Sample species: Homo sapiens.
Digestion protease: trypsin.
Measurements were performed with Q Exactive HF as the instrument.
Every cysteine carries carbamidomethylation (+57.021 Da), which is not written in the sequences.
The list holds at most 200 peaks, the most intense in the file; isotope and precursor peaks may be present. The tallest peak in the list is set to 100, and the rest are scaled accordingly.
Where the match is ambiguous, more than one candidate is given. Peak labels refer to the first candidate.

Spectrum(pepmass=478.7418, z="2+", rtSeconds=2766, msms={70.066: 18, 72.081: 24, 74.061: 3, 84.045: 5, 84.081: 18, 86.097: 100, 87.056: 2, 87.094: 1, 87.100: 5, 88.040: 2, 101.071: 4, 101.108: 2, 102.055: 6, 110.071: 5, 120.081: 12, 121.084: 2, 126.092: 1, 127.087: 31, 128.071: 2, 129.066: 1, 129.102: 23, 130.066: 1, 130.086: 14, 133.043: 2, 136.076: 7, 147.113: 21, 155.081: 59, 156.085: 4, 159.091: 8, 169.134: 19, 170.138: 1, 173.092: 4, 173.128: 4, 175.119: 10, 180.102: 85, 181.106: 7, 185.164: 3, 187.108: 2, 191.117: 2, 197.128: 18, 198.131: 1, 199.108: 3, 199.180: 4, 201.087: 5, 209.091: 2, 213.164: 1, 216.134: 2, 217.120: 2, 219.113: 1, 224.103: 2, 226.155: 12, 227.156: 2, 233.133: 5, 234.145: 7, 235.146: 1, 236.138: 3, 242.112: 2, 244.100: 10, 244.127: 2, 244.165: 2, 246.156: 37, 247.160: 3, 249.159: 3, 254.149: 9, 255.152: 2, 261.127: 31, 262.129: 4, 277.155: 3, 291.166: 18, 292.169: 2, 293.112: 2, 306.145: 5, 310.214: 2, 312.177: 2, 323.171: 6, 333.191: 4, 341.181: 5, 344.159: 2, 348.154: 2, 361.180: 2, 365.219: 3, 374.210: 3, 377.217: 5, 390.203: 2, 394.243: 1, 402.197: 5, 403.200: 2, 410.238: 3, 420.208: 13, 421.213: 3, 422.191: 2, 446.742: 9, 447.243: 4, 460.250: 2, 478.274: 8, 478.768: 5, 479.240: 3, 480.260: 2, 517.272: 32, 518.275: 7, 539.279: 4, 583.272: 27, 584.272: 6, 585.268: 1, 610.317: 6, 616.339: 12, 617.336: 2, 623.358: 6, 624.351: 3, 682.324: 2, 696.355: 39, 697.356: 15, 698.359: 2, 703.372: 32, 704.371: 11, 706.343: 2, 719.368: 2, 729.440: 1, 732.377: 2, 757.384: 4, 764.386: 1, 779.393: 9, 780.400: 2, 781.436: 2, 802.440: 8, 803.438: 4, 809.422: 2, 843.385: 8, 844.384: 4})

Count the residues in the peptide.
8 amino acid residues.

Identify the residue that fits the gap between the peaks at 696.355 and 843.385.
Gap 147.030: methionine (M) with oxidation, residue mass 147.035.

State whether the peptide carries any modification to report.
Yes, the peptide bears oxidation on M2.

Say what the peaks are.
84.045: imm E-H2O
84.081: imm K-NH3
86.097: imm L/I
87.100: imm L/I isotope
101.108: imm K
102.055: imm E
129.102: y1-H2O
130.086: y1-NH3
136.076: imm Y
147.113: y1
197.128: b2-CH4SO
198.131: b2-CH4SO isotope
216.134: y2-H2O
217.120: y2-NH3
233.133: a2
234.145: y2
235.146: y2 isotope
261.127: b2
262.129: b2 isotope
291.166: y3
292.169: y3 isotope
310.214: b3-CH4SO
374.210: b3
402.197: y4-H2O
403.200: y4-H2O isotope
420.208: y4
421.213: y4 isotope
446.742: prec-CH4SO^2
447.243: prec-CH4SO^2 isotope
583.272: y5
584.272: y5 isotope
696.355: y6
697.356: y6 isotope
698.359: y6 2nd isotope
779.393: y7-CH4SO
780.400: y7-CH4SO isotope
843.385: y7
844.384: y7 isotope

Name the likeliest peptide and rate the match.
LM(+15.99)IYEGSK (0.99)